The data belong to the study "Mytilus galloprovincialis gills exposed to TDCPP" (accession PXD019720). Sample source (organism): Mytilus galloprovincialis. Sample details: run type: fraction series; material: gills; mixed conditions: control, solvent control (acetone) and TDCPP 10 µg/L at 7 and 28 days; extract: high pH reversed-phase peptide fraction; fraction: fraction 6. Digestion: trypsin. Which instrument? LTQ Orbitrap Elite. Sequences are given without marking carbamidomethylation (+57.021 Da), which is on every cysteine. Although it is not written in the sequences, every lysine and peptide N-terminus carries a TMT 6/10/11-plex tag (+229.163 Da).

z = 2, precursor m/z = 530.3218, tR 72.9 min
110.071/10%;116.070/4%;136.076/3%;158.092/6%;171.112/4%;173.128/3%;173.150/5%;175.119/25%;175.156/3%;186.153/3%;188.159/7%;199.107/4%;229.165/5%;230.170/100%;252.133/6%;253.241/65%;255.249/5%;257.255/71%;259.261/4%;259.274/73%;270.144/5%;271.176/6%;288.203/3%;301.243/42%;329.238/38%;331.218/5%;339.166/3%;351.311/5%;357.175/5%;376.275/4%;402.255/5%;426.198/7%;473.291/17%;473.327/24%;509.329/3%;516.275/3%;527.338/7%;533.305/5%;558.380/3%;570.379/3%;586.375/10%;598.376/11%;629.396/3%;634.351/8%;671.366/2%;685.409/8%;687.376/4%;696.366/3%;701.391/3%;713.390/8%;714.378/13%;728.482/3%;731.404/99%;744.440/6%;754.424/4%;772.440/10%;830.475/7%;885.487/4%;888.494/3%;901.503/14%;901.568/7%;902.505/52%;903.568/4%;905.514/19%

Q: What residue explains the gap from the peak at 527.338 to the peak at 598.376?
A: The step is 71.038; alanine (A) has residue mass 71.037 and matches it.

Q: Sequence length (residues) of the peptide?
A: 8 residues in total.

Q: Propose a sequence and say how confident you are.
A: VPTASSLR - 99%

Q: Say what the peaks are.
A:
158.092,y1-NH3
175.119,y1
230.170,cleaved tag
252.133,int. PTA-H2O
270.144,int. PTA
271.176,y2-NH3
288.203,y2
301.243,a1
329.238,b1
357.175,int. PTAS
509.329,b3-H2O
516.275,y5-NH3
527.338,b3
533.305,y5
570.379,a4
598.376,b4
634.351,y6
685.409,b5
713.390,y7-H2O
714.378,y7-NH3
731.404,y7
744.440,a6
754.424,b6-H2O
772.440,b6

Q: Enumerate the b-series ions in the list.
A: b1, b3, b4, b5 and b6.

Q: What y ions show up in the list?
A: y1, y2, y5, y6 and y7.